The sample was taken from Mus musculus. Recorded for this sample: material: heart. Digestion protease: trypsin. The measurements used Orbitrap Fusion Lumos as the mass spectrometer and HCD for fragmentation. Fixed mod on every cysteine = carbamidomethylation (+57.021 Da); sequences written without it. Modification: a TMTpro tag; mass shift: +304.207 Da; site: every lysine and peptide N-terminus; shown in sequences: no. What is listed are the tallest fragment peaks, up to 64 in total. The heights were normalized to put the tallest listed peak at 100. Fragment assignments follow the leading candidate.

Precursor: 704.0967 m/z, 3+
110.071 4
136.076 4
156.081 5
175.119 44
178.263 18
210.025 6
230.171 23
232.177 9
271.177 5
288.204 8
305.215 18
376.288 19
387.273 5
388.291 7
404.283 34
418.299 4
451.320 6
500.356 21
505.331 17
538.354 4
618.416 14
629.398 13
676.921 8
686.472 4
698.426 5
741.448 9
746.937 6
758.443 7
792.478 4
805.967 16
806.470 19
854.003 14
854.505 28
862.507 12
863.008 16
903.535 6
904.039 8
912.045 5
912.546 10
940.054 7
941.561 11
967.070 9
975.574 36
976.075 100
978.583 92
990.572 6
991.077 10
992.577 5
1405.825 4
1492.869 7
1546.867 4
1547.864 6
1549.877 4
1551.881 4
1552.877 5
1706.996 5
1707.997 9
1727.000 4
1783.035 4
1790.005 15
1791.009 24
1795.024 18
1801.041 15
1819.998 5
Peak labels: 175.12 -> y1 +R, 288.20 -> y2 +L, 387.27 -> y3 +V, 500.36 -> y4 +L, 629.40 -> y5 +E, 758.44 -> y6 +E, 1405.83 -> y9 +SQK, 1492.87 -> y10 +S, 746.94 -> y10++, 1707.00 -> y12 +TL, 854.00 -> y12++, 404.28 -> b1 +V, 505.33 -> b2 +T, 618.42 -> b3 +L, 792.48 -> b5 +SS, 676.92 -> b7++ +QK, 741.45 -> b8++ +E, 805.97 -> b9++ +E, 862.51 -> b10++ +L, 912.05 -> b11++ +V, 271.18 -> y2-NH3, 903.54 -> b11-NH3++, 376.29 -> a1, 698.43 -> prec-NH3+++, 305.22 -> intact tag, 806.47 -> b9++ 13C, 854.51 -> y12++ 13C, 863.01 -> b10++ 13C, 904.04 -> b11-NH3++ 13C, 912.55 -> b11++ 13C, 1708.00 -> y12 13C
First choice: VTLSSQKEELVLR
Posterior probability: 99%
Calculated monoisotopic mass: 2109.2654 Da
Precursor mass error: +1.3 ppm
Cleavages seen: 11 of 12
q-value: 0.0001
Precursor neutral mass: 2109.268 Da
Order not shown by the fragments: Q6-K7